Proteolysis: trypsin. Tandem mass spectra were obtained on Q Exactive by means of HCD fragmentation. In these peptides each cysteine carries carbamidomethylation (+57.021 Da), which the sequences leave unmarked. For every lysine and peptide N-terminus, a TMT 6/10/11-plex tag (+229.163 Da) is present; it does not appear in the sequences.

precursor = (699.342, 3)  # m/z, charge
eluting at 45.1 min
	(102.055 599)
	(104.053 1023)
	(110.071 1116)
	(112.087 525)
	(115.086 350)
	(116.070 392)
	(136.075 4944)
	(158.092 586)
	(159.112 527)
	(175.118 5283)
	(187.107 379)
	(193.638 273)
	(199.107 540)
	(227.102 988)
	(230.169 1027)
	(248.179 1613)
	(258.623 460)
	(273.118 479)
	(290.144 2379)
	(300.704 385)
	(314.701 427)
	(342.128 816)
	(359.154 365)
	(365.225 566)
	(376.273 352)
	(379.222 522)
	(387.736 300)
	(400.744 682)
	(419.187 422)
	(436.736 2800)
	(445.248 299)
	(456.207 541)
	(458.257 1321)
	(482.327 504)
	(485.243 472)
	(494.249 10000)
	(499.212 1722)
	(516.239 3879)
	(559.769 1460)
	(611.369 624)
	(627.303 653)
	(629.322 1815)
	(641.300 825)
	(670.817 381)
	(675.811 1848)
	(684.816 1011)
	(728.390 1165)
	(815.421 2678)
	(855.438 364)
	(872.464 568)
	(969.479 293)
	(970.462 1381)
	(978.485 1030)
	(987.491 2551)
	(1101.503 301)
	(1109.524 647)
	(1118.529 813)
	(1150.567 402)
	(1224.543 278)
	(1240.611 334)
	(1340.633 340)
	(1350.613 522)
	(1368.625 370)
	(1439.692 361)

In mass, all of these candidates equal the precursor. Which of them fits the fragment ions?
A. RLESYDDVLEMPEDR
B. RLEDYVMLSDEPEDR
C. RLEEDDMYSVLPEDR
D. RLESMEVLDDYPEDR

(C)

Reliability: 99%
Ions assigned: 175.118 is y1+, 290.144 is y2+, 419.187 is y3+, 516.239 is y4+, 258.623 is y4++, 629.322 is y5+, 728.390 is y6+, 815.421 is y7+, 978.485 is y8+, 1109.524 is y9+, 1224.543 is y10+, 193.638 is b1++, 314.701 is b3++, 379.222 is b4++, 872.464 is b5+, 436.736 is b5++, 987.491 is b6+, 494.249 is b6++, 1118.529 is b7+, 559.769 is b7++, 641.300 is b8++, 1368.625 is b9+, 684.816 is b9++, 158.092 is y1-NH3+, 273.118 is y2-NH3+, 499.212 is y4-NH3+, 482.327 is b2-NH3+, 611.369 is b3-NH3+, 855.438 is b5-NH3+, 969.479 is b6-H2O+, 970.462 is b6-NH3+, 485.243 is b6-H2O++, 1101.503 is b7-NH3+, 1350.613 is b9-H2O+, 675.811 is b9-H2O++, 1340.633 is a9+, 159.112 is SV-CO internal, 187.107 is SV internal, 199.107 is PE-CO internal, 227.102 is PE internal, 342.128 is PED internal, 102.055 is immonium E, 104.053 is immonium M, 112.087 is immonium R-NH3, 136.075 is immonium Y, 230.169 is tag ion